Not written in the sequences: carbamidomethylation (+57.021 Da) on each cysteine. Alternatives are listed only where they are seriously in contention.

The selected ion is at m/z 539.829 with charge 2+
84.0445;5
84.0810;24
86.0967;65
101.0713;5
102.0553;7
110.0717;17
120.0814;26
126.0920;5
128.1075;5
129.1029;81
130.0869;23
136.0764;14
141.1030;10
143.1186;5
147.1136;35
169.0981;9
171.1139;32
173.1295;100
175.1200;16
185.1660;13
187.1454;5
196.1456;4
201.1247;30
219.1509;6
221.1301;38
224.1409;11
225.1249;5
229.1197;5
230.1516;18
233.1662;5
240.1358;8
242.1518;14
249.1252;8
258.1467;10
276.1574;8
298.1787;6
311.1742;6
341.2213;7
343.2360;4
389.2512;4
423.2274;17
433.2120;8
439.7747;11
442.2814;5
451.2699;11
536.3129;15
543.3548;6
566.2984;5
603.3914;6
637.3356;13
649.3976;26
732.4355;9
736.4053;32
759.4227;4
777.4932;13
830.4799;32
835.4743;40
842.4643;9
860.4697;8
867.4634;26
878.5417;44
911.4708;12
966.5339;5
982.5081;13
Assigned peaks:
147.1136 y(1)+ +K
276.1574 y(2)+ +E
423.2274 y(3)+ +F
536.3129 y(4)+ +L
649.3976 y(5)+ +I
777.4932 y(6)+ +K
389.2512 y(6)++
878.5417 y(7)+ +T
439.7747 y(7)++
201.1247 b(2)+ +SI
543.3548 b(5)+ +TKI
129.1029 y(1)-H2O+
130.0869 y(1)-NH3+
258.1467 y(2)-H2O+
173.1295 a(2)+
230.1516 int. TK
343.2360 int. ITK
84.0445 immonium E-H2O
84.0810 immonium K-NH3
86.0967 immonium L/I
102.0553 immonium E
120.0814 immonium F
Possible sequences:
1. SITKILFEK	99%
Theoretical neutral mass: 1077.6434 Da
Bonds covered: 7 of 8
Precursor neutral mass: 1077.643 Da

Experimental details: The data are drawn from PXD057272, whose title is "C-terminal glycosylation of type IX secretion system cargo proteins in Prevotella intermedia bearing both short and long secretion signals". organism=Prevotella intermedia ATCC 25611 = DSM 20706. Sample conditions: strain: ATCC 25611; medium: brain-heart infusion and tryptic soy broth with hemin, vitamin K and cysteine; time: 24 h growth. The protease here was trypsin. Instrument | Orbitrap Fusion Lumos.